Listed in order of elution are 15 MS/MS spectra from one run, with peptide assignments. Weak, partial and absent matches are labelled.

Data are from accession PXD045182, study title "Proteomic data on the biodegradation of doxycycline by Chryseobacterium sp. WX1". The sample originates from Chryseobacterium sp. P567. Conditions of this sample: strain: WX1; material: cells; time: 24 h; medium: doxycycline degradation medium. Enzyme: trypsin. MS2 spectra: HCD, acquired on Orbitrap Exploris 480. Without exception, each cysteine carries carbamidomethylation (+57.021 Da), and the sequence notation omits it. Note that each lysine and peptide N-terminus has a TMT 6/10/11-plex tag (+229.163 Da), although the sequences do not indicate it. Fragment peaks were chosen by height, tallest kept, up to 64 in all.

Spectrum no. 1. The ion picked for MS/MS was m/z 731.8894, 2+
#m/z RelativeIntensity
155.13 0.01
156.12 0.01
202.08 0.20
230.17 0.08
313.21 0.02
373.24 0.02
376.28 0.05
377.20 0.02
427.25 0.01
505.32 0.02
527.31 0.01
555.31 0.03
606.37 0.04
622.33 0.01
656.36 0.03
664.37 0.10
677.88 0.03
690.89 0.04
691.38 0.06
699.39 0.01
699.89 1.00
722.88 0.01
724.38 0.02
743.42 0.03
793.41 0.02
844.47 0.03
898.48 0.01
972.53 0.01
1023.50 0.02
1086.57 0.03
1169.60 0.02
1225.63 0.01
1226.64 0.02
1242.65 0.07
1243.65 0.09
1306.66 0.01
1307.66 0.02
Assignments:
376.28	y1
505.32	y2
606.37	y3
743.42	y4
844.47	y5
972.53	y6
1086.57	y7
377.20	b1
427.25	b2-64
555.31	b3-64
656.36	b4-64
793.41	b5-64
1023.50	b7-64
699.89	parent-64(2+)
722.88	parent-18(2+)
230.17	intact tag
Matches: {"M[Oxidation]NQTHTEK": "90%"}
Precursor error: -0.6 ppm
Protein: Pyridoxamine 5'-phosphate oxidase (EU348_03595, A0A411DJ08)
Stretches of unproven order: none

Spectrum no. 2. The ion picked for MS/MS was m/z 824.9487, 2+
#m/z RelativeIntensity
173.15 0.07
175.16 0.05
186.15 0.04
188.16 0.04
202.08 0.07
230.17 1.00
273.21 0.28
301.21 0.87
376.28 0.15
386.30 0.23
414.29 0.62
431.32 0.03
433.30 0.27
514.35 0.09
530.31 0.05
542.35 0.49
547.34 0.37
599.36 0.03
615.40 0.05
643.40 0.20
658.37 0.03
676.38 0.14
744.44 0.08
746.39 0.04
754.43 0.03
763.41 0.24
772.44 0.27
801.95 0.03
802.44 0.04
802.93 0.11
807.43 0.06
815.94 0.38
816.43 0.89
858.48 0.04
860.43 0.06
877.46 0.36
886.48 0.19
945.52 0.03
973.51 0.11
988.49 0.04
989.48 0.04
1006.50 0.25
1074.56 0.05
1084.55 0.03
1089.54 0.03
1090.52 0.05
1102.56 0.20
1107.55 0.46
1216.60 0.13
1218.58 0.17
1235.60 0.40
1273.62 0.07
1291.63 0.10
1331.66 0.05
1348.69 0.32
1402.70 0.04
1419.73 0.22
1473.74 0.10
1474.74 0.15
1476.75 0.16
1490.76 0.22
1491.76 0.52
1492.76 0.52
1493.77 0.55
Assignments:
376.28	y1
433.30	y2
547.34	y3
676.38	y4
763.41	y5
877.46	y6
1006.50	y7
1107.55	y8
1235.60	y9
1348.69	y10
301.21	b1
414.29	b2
542.35	b3
643.40	b4
772.44	b5
886.48	b6
973.51	b7
1102.56	b8
1216.60	b9
1273.62	b10
530.31	y3-17
658.37	y4-18
746.39	y5-17
860.43	y6-17
988.49	y7-18
989.48	y7-17
1089.54	y8-18
1090.52	y8-17
1218.58	y9-17
1331.66	y10-17
754.43	b5-18
1084.55	b8-18
273.21	a1
386.30	a2
514.35	a3
615.40	a4
744.44	a5
858.48	a6
945.52	a7
1074.56	a8
815.94	parent-18(2+)
816.43	parent-17(2+)
230.17	intact tag
Matches: {"AIQTENSENGK": "99%"}
Precursor error: -0.3 ppm
Stretches of unproven order: none

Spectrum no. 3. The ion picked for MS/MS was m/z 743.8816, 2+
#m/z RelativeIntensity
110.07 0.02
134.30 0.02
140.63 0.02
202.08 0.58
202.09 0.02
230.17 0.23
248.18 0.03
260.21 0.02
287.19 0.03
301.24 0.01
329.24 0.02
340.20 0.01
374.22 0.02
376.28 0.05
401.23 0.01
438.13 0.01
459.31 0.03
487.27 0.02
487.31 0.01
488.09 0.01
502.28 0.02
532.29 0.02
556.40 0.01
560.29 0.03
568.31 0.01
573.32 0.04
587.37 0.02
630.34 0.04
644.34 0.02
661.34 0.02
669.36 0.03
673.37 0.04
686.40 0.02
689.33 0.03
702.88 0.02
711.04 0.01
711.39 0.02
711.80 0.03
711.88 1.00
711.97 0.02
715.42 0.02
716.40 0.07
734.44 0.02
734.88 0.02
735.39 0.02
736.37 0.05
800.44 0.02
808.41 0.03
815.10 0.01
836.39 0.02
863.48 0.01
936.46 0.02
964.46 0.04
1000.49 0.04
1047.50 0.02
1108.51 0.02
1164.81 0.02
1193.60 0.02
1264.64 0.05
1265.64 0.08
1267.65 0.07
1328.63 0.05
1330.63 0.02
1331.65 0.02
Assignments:
376.28	y1
287.19	b1
374.22	b2
560.29	b4
689.33	b5
836.39	b6
964.46	b7
459.31	y2-64
587.37	y3-64
734.44	y4-64
863.48	y5-64
1047.50	b8-64
532.29	a4
808.41	a6
936.46	a7
711.88	parent-64(2+)
734.88	parent-18(2+)
230.17	intact tag
735.39	parent-18(2+) isotope
Matches: {"GSGEEFQM[Oxidation]K": "90%"}
Precursor error: -3.5 ppm
Stretches of unproven order: G3-E4

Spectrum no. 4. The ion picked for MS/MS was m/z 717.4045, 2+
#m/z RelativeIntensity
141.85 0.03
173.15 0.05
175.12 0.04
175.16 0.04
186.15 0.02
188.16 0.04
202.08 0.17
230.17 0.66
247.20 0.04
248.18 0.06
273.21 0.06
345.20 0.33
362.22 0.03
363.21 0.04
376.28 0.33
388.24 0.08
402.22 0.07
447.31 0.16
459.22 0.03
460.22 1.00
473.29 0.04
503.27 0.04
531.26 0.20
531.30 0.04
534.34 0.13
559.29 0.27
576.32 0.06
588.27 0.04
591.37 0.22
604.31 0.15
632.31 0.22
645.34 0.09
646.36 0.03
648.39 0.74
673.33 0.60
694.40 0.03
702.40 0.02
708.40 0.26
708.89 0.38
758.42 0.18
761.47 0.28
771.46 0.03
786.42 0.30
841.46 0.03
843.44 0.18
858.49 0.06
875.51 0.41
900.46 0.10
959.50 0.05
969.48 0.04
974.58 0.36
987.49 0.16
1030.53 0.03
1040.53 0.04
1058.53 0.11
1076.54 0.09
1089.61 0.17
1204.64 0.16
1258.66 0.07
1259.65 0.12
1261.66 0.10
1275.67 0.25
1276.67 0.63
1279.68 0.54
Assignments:
376.28	y1
447.31	y2
534.34	y3
591.37	y4
648.39	y5
761.47	y6
875.51	y7
974.58	y8
1089.61	y9
345.20	b1
460.22	b2
559.29	b3
673.33	b4
786.42	b5
843.44	b6
900.46	b7
987.49	b8
1058.53	b9
858.49	y7-17
969.48	b8-18
1040.53	b9-18
531.30	a3
645.34	a4
758.42	a5
959.50	a8
1030.53	a9
708.40	parent-18(2+)
708.89	parent-17(2+)
230.17	intact tag
Matches: {"DDVNLGGSAK": "99%"}
Precursor error: +1.2 ppm
Stretches of unproven order: none

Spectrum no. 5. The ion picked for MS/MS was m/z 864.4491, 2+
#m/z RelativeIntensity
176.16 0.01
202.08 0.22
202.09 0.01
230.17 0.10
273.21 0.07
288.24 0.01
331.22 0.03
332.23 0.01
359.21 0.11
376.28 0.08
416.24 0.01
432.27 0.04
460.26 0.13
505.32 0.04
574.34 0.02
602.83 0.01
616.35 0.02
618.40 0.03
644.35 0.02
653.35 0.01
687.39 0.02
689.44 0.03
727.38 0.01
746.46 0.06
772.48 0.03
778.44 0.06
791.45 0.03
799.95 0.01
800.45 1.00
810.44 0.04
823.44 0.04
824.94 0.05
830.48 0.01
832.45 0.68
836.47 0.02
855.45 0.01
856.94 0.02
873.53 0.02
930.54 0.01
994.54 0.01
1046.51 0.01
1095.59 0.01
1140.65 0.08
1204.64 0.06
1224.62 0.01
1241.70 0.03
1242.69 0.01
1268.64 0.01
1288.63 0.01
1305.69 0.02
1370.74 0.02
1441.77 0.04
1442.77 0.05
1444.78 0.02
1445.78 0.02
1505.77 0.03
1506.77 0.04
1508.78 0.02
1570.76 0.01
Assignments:
376.28	y1
505.32	y2
618.40	y3
689.44	y4
836.47	y5
1268.64	y9
359.21	b1
460.26	b2
644.35	b4
772.48	y5-64
873.53	y6-64
1204.64	y9-64
1305.69	y10-64
727.38	b5-64
1046.51	b8-64
1288.63	b10-64
331.22	a1
432.27	a2
616.35	a4
832.45	parent-64(2+)
855.45	parent-18(2+)
230.17	intact tag
Matches: {"ETPSM[Oxidation]TM[Oxidation]ALEK": "99%"}
Precursor error: -2.9 ppm
Stretches of unproven order: P3-S4, M5-T6

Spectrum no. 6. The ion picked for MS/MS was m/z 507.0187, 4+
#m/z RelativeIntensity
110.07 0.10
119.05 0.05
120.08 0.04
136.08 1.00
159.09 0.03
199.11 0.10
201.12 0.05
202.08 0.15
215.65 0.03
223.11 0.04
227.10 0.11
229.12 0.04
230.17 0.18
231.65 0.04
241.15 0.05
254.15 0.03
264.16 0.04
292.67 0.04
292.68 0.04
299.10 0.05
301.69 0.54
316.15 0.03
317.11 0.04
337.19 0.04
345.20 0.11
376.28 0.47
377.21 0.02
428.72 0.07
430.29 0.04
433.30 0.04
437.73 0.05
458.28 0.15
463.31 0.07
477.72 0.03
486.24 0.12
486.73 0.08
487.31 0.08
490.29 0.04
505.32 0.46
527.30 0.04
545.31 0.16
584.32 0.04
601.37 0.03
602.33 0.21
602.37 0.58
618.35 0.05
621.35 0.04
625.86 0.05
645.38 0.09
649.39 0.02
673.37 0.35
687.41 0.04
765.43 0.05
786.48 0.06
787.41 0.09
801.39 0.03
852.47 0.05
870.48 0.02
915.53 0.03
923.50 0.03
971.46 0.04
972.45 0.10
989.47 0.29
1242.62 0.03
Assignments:
376.28	y1
505.32	y2
602.37	y3
301.69	y3(2+)
765.43	y4
852.47	y5
923.50	y6
345.20	b1
458.28	b2
545.31	b3
673.37	b5
787.41	b6
989.47	b8
487.31	y2-18
292.68	y3-18(2+)
527.30	b3-18
584.32	b4-18
971.46	b8-18
972.45	b8-17
1242.62	b11-18
430.29	a2
645.38	a5
199.11	int(PE-28)
201.12	int(IS)
227.10	int(PE)
229.12	int(DL)
299.10	int(NSD-18)
316.15	int(SDL)
317.11	int(NSD)
136.08	immonium Y
230.17	intact tag
Matches: {"DISGANSDLASYPEK": "99%"}
Precursor error: -0.5 ppm
Protein: non-specific protein-tyrosine kinase (EU348_12755, A0A411DNQ4)
Stretches of unproven order: G4-A5, S7-D8

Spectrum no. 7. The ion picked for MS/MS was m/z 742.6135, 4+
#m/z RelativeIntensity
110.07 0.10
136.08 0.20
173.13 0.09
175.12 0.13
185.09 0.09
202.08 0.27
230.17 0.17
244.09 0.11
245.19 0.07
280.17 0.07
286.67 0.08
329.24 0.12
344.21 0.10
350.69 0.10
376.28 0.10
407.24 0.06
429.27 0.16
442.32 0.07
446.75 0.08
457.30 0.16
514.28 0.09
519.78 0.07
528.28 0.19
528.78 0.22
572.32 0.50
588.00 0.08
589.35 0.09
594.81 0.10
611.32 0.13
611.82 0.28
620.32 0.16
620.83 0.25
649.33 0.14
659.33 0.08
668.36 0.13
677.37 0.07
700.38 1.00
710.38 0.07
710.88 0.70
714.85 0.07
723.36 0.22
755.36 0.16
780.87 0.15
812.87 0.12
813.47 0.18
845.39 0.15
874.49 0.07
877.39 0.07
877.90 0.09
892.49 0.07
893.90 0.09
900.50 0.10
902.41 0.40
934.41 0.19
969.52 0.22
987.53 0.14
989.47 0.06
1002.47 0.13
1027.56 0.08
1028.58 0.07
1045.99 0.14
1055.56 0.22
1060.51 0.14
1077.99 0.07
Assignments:
175.12	y1
649.33	y5
755.36	y12(2+)
812.87	y13(2+)
877.39	y14(2+)
934.41	y15(2+)
1077.99	y18(2+)
344.21	b1
457.30	b2
572.32	b3
700.38	b4
813.47	b5
900.50	b6
987.53	b7
723.36	y12-64(2+)
780.87	y13-64(2+)
845.39	y14-64(2+)
902.41	y15-64(2+)
1045.99	y18-64(2+)
969.52	b7-18
230.17	intact tag
877.90	y14(2+) isotope
Matches: {"NLDQISSINEDQEQAM[Oxidation]TRPETFR": "99%"}
Precursor error: +0.2 ppm
Protein: RagB/SusD family nutrient uptake outer membrane protein (EU348_04205, A0A411DJG9)
Stretches of unproven order: Q12-R18, P19-F22

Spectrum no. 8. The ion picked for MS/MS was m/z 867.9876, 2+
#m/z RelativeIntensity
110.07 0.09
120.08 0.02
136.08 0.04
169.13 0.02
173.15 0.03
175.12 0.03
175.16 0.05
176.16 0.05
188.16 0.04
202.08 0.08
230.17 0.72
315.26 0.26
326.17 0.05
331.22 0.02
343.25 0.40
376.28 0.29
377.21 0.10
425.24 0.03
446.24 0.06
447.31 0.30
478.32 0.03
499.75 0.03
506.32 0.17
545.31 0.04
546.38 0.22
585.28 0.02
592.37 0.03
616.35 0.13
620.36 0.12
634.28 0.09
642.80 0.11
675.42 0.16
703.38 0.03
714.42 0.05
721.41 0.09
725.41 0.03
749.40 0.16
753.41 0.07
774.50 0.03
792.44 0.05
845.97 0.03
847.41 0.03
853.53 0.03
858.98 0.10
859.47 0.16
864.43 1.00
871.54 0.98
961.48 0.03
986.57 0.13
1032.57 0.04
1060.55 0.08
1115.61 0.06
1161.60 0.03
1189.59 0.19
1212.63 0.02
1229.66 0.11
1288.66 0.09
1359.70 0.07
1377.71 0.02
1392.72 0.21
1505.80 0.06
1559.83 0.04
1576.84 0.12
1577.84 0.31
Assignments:
376.28	y1
447.31	y2
546.38	y3
675.42	y4
774.50	y5
871.54	y6
986.57	y7
1115.61	y8
1229.66	y9
1392.72	y10
343.25	b1
506.32	b2
620.36	b3
749.40	b4
864.43	b5
961.48	b6
1060.55	b7
1189.59	b8
1288.66	b9
1359.70	b10
853.53	y6-18
1212.63	y9-17
315.26	a1
478.32	a2
592.37	a3
721.41	a4
1161.60	a8
858.98	parent-18(2+)
859.47	parent-17(2+)
326.17	int(PVE)
425.24	int(PVEV)
136.08	immonium Y
230.17	intact tag
Matches: {"IYNEDPVEVAK": "99%"}
Precursor error: +0.1 ppm
Protein: 1-(5-phosphoribosyl)-5-[(5-phosphoribosylamino)methylideneamino] imidazole-4-carboxamide isomerase (hisA, A0A411DTQ0)
Stretches of unproven order: none

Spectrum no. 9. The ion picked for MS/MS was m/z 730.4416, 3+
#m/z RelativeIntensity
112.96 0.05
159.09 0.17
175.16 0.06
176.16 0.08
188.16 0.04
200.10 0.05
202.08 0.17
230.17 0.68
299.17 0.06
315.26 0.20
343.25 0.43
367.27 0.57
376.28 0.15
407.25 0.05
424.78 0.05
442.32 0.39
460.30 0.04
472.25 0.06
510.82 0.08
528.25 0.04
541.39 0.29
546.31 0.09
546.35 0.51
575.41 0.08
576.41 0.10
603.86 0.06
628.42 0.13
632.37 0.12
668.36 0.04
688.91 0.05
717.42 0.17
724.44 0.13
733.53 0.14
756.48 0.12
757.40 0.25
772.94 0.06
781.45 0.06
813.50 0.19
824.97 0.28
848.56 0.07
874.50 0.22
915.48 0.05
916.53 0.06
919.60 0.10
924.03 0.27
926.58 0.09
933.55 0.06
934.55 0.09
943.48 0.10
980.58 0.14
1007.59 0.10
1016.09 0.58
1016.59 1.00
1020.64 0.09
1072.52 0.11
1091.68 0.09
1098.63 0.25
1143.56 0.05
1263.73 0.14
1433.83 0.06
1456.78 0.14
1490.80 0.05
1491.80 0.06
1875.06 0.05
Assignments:
376.28	y1
733.53	y2
367.27	y2(2+)
848.56	y3
424.78	y3(2+)
919.60	y4
460.30	y4(2+)
1020.64	y5
510.82	y5(2+)
1091.68	y6
546.35	y6(2+)
603.86	y7(2+)
1263.73	y8
632.37	y8(2+)
688.91	y9(2+)
1433.83	y10
717.42	y10(2+)
781.45	y11(2+)
824.97	y12(2+)
874.50	y13(2+)
924.03	y14(2+)
343.25	b1
442.32	b2
541.39	b3
628.42	b4
756.48	b5
813.50	b6
926.58	b7
1098.63	b9
1456.78	b13
772.94	y11-17(2+)
315.26	a1
724.44	parent-18(3+)
299.17	int(QGL)
230.17	intact tag
Matches: {"IVVSQGLGDATADKK": "99%"}
Precursor error: -0.3 ppm
Protein: Large ribosomal subunit protein uL5 (rplE, A0A1Z3W7G2)
Stretches of unproven order: none

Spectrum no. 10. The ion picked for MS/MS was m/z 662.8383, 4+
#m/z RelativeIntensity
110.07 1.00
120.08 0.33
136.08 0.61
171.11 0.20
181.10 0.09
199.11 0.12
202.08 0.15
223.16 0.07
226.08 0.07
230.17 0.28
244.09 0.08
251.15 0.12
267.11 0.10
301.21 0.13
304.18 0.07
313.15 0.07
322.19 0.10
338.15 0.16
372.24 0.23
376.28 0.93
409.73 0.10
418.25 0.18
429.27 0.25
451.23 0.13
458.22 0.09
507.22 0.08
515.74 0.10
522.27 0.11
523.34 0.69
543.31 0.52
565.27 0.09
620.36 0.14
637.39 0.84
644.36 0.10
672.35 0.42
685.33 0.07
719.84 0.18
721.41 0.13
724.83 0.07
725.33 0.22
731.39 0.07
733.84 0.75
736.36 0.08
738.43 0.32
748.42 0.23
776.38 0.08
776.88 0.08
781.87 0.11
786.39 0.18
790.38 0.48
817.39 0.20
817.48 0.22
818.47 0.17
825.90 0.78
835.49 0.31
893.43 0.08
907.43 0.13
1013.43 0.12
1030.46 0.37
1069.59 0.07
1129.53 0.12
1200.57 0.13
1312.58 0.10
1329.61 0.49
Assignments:
376.28	y1
523.34	y2
637.39	y3
738.43	y4
835.49	y5
418.25	y5(2+)
1069.59	y7
301.21	b1
372.24	b2
429.27	b3
543.31	b4
672.35	b5
786.39	b6
1030.46	b8
1129.53	b9
1200.57	b10
1329.61	b11
733.84	b12(2+)
790.38	b13(2+)
825.90	b14(2+)
907.43	b15(2+)
620.36	y3-17
721.41	y4-17
817.48	y5-18
818.47	y5-17
409.73	y5-17(2+)
1013.43	b8-17
1312.58	b11-17
724.83	b12-18(2+)
725.33	b12-17(2+)
781.87	b13-17(2+)
817.39	b14-17(2+)
644.36	a5
171.11	int(VA)
181.10	int(PT-18)
199.11	int(PT)
223.16	int(HL-28)
226.08	int(NE-18)
244.09	int(NE)
251.15	int(HL)
267.11	int(EH)
313.15	int(PTN)
322.19	int(HLA)
338.15	int(AEH)
451.23	int(AEHL)
110.07	immonium H
120.08	immonium F
136.08	immonium Y
230.17	intact tag
Matches: {"AAGNENEDVAEHLAYPTNFK": "99%"}
Precursor error: -1.6 ppm
Stretches of unproven order: E7-D8

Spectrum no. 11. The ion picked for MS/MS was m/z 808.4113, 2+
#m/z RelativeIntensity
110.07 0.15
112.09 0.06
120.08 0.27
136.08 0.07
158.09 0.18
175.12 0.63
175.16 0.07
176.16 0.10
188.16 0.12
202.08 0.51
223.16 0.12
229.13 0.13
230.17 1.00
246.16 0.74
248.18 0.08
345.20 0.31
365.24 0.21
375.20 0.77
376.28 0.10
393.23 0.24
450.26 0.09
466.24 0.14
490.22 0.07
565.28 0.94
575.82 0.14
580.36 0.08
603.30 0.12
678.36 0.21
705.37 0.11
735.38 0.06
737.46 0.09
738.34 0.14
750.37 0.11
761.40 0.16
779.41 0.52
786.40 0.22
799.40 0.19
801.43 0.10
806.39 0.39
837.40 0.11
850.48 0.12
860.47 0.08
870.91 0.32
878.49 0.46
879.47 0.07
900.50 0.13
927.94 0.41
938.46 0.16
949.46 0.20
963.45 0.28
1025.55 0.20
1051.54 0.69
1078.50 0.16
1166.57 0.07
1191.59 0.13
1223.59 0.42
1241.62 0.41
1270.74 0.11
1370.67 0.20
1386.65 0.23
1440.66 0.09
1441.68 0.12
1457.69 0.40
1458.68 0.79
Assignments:
175.12	y1
246.16	y2
375.20	y3
490.22	y4
738.34	y6
837.40	y7
938.46	y8
1051.54	y9
1166.57	y10
1223.59	y11
393.23	b1
450.26	b2
565.28	b3
678.36	b4
779.41	b5
878.49	b6
1025.55	b7
1241.62	b9
1370.67	b10
158.09	y1-17
229.13	y2-17
761.40	b5-18
860.47	b6-18
365.24	a1
850.48	a6
799.40	parent-18(2+)
112.09	immonium R-17
120.08	immonium F
136.08	immonium Y
230.17	intact tag
Matches: {"YGDLTVFTDEAR": "99%"}
Precursor error: -0.7 ppm
Stretches of unproven order: none

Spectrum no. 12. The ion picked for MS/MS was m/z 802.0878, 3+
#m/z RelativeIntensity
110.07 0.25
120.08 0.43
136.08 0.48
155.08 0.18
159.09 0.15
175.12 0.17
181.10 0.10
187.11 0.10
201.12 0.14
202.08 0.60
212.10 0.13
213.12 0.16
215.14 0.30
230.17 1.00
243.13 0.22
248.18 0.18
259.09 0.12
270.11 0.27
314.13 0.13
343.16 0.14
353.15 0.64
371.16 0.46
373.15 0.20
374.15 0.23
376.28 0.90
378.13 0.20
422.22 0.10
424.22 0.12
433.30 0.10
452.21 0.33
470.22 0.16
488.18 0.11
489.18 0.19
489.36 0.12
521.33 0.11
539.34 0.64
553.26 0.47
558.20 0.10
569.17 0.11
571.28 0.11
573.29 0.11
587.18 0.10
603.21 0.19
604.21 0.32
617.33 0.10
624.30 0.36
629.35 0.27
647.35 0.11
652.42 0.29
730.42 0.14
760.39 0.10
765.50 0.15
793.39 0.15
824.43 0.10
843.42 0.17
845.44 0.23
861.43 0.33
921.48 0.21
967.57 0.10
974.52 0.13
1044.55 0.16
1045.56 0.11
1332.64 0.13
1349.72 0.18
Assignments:
175.12	y1
617.33	y5
730.42	y6
845.44	y7
1045.56	y9
1332.64	y12
843.42	b7-17
230.17	intact tag
Matches: {"AGVGNMTIVDGDTVDITNINR": "90%"}
Precursor error: +6.2 ppm
Stretches of unproven order: A1-V9, D10-D12, T13-V14, T17-N20

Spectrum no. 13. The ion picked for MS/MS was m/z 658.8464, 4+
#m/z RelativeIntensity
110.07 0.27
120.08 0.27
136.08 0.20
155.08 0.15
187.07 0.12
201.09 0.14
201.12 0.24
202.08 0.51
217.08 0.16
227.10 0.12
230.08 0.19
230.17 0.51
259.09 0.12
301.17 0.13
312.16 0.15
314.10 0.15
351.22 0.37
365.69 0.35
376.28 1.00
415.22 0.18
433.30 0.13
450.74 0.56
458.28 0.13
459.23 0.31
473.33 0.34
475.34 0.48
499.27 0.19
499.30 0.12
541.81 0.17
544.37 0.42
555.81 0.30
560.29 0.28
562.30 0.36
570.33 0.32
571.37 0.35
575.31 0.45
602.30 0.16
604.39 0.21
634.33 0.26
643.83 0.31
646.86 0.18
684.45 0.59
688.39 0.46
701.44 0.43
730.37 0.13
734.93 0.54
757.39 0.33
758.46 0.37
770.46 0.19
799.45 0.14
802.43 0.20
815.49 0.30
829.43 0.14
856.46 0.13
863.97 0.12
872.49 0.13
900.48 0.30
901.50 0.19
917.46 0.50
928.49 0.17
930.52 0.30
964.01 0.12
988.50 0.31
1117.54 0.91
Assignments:
634.33	y6
872.49	b6
562.30	b8(2+)
643.83	b9(2+)
757.39	b12(2+)
499.30	y5-64
570.33	y6-64
802.43	y8-18
988.50	y10-18
110.07	immonium H
136.08	immonium Y
230.17	intact tag
Matches: {"IVTAEEHNYIGGLGESVAGM[Oxidation]LAR": "40%", "IVTAEEHNYLGGLGESVAGM[Oxidation]LAR": "20%", "something else": "40%"}
The sequence fits with Ile and with Leu.

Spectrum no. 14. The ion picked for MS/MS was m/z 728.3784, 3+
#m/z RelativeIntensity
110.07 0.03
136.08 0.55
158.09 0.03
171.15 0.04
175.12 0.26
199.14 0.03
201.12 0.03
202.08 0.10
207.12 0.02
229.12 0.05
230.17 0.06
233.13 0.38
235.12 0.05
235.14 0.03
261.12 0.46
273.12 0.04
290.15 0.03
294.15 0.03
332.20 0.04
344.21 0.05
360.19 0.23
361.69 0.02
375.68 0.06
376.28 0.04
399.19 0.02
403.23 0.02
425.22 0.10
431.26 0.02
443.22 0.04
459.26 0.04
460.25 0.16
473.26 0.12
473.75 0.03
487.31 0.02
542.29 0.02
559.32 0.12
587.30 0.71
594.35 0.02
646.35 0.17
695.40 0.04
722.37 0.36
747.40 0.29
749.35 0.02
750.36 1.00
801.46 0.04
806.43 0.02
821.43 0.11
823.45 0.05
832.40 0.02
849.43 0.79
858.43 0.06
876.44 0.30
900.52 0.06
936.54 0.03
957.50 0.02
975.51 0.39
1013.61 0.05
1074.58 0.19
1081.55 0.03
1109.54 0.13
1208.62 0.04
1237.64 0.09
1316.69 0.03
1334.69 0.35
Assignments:
175.12	y1
290.15	y2
403.23	y3
460.25	y4
559.32	y5
646.35	y6
747.40	y7
876.44	y8
975.51	y9
1074.58	y10
1237.64	y11
1334.69	y12
344.21	b1
473.26	b2
587.30	b3
750.36	b4
849.43	b5
1109.54	b7
1208.62	b8
158.09	y1-17
273.12	y2-17
443.22	y4-17
542.29	y5-17
858.43	y8-18
957.50	y9-18
1316.69	y12-18
832.40	b5-17
821.43	a5
1081.55	a7
722.37	parent-18(3+)
171.15	int(VV-28)
199.14	int(VV)
201.12	int(VE-28)
229.12	int(VE)
233.13	int(PY-28)
261.12	int(PY)
360.19	int(YVP)
459.26	int(VPYV)
136.08	immonium Y
230.17	intact tag
Matches: {"NENYVPYVVETSVGLDR": "99%"}
Precursor error: +1.1 ppm
Stretches of unproven order: none

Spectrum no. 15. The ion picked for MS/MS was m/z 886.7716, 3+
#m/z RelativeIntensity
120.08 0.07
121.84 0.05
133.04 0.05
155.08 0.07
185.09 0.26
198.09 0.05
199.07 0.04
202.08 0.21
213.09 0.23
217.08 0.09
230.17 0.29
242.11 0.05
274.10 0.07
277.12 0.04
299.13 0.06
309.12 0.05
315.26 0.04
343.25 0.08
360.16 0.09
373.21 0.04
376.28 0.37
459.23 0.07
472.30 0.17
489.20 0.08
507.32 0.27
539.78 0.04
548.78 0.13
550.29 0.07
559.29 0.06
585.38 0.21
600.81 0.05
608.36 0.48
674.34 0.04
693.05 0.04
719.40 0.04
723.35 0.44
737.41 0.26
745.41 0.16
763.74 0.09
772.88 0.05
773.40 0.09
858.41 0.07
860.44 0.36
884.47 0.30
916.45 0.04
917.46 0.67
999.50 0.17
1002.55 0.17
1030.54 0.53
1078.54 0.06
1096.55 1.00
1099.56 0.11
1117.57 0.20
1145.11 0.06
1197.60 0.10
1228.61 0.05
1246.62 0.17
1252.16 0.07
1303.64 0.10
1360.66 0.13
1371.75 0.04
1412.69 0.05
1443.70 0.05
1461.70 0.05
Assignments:
376.28	y1
507.32	y2
608.36	y3
737.41	y4
884.47	y5
999.50	y6
1096.55	y7
548.78	y7(2+)
1197.60	y8
1412.69	y11
343.25	b1
472.30	b2
585.38	b3
745.41	b4
860.44	b5
917.46	b6
1030.54	b7
1117.57	b8
1246.62	b9
1303.64	b10
1360.66	b11
1461.70	b12
719.40	y4-18
1078.54	y7-18
539.78	y7-18(2+)
1099.56	b8-18
1228.61	b9-18
1443.70	b12-18
315.26	a1
1002.55	a7
185.09	int(PD-28)
199.07	int(SE-18)
213.09	int(PD)
217.08	int(SE)
274.10	int(SEG)
277.12	int(FE)
360.16	int(PDF)
489.20	int(PDFE)
120.08	immonium F
133.04	immonium C(cam)
230.17	intact tag
Matches: {"IELCDGLSEGGTTPDFETMK": "99%"}
Precursor error: -1.5 ppm
Protein: PF03932 family protein CutC (cutC, A0A411DLK5)
Stretches of unproven order: none